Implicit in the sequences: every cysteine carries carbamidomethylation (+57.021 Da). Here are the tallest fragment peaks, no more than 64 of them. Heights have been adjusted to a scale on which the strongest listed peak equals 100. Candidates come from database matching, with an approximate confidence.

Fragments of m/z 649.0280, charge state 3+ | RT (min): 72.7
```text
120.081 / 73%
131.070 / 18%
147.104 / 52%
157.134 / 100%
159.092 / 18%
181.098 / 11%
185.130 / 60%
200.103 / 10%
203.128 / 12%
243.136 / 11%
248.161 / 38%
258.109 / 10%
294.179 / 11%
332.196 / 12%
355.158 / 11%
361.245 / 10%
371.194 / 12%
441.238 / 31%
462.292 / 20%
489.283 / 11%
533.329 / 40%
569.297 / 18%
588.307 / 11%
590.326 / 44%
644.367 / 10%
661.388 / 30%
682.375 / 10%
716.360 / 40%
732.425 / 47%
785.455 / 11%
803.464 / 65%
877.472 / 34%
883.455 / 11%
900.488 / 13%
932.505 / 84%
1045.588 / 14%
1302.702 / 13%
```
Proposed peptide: AIFPTIEQIEAAQATITK (very strong, 99%)
Formula: C88H145N21O28
Calculated monoisotopic mass: 1944.0568 Da
Precursor error: +2.8 ppm
Matched intensity: 73%
Bonds covered: 12 of 17
From protein: ABC transporter, periplasmic substrate-binding protein (BruAb2_0113, Q579X1)
Observed mass: 1944.062 Da
Annotated peaks:
imm F 120.081
a2 157.134
b2 185.130
int(AQ) 200.103
int(IE) 243.136
y2 248.161
int(EQ) 258.109
b3 332.196
y3 361.245
int(IEQ) 371.194
int(PTIE) 441.238
y4 462.292
y5 533.329
int(PTIEQ) 569.297
y6-NH3 644.367
y6 661.388
int(PTIEQI) 682.375
y7 732.425
y8-H2O 785.455
y8 803.464
b8-NH3 883.455
b8 900.488
y9 932.505
y10 1045.588
y12 1302.702

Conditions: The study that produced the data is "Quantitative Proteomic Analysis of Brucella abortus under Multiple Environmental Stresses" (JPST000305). Sample: Brucella abortus. Experimental condition: strain: 104-M; material: cells. Peptides were produced with trypsin as the protease. Acquisition instrument: Q Exactive.